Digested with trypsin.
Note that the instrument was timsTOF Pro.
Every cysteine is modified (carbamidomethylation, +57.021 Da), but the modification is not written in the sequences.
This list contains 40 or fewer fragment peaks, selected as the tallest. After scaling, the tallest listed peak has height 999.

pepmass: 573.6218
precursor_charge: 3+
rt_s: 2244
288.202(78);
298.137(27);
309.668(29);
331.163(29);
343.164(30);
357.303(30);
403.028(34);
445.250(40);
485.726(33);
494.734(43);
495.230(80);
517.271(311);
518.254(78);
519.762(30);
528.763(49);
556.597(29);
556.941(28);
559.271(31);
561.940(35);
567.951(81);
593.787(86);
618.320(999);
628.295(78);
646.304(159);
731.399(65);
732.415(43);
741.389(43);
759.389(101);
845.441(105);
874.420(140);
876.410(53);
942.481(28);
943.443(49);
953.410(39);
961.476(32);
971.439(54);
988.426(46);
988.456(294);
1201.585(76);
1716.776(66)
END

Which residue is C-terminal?
It is arginine (R).

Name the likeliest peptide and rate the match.
KSDIDSLDNITNDLR
Assignment confidence: firm

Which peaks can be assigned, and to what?
288.202 (y2), 309.668 (y5++), 331.163 (b3), 485.726 (b9-H2O++), 494.734 (b9++), 517.271 (y4), 528.763 (y9-NH3++), 559.271 (b5), 567.951 (precursor-NH3+++), 618.320 (y5), 628.295 (b6-H2O), 646.304 (b6), 731.399 (y6), 741.389 (b7-H2O), 759.389 (b7), 845.441 (y7), 874.420 (b8), 943.443 (y8-NH3), 971.439 (b9-NH3), 988.456 (b9)

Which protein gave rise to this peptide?
TonB-dependent receptor (CCNA_03248, A0A0H3CB68), residues 410 to 424.